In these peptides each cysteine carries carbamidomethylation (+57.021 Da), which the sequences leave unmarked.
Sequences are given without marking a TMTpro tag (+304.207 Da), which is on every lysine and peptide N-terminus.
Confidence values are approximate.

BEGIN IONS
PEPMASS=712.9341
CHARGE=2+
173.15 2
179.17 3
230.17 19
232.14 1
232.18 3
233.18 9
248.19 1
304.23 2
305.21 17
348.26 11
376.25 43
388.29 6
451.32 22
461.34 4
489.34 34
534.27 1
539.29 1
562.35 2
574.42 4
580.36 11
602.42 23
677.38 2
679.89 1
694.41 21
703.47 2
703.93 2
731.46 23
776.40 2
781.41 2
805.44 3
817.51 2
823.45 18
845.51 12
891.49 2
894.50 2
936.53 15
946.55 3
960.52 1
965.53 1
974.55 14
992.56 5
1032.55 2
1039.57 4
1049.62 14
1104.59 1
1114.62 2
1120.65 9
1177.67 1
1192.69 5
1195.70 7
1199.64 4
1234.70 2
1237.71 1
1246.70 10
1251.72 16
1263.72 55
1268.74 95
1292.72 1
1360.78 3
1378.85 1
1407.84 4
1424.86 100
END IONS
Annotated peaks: 305.21 [tag ion]; 348.26 [a1]; 376.25 [b1]; 451.32 [y1]; 461.34 [a2]; 489.34 [b2]; 562.35 [y2-H2O]; 574.42 [a3]; 580.36 [y2]; 602.42 [b3]; 677.38 [y3-NH3]; 694.41 [y3]; 703.47 [a4]; 703.93 [prec-H2O++]; 731.46 [b4]; 805.44 [y4-H2O]; 817.51 [a5]; 823.45 [y4]; 845.51 [b5]; 936.53 [y5]; 946.55 [a6]; 974.55 [b6]; 1049.62 [y6]; 1424.86 [prec]
Hits:
* ALLENEK	firm, 99%
PTMs: only the fixed ones
Monoisotopic mass: 1423.8532 Da
Mass error: +0.3 ppm
Share of listed intensity explained: 58%
Cleavages seen: 6 of 6
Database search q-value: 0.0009
From protein: Moesin (MSN, A0A9F2WEY8)
Residues: 310-316
Neutral mass: 1423.854 Da
Residues whose order the peaks leave open: none

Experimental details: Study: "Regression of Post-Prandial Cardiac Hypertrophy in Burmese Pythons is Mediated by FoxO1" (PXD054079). Sample species: Python bivittatus. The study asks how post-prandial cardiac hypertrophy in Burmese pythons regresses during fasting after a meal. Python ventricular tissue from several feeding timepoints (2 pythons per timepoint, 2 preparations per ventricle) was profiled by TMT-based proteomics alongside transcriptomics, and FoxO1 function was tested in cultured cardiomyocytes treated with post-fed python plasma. The sample: material: heart ventricle tissue; mixed: pooled feeding timepoints (TMT multiplex). Digestion was done with trypsin. Data were collected on Q Exactive HF-X. These are deconvoluted peaks, so an ion of higher charge, the precursor included, can appear at its 1+ m/z.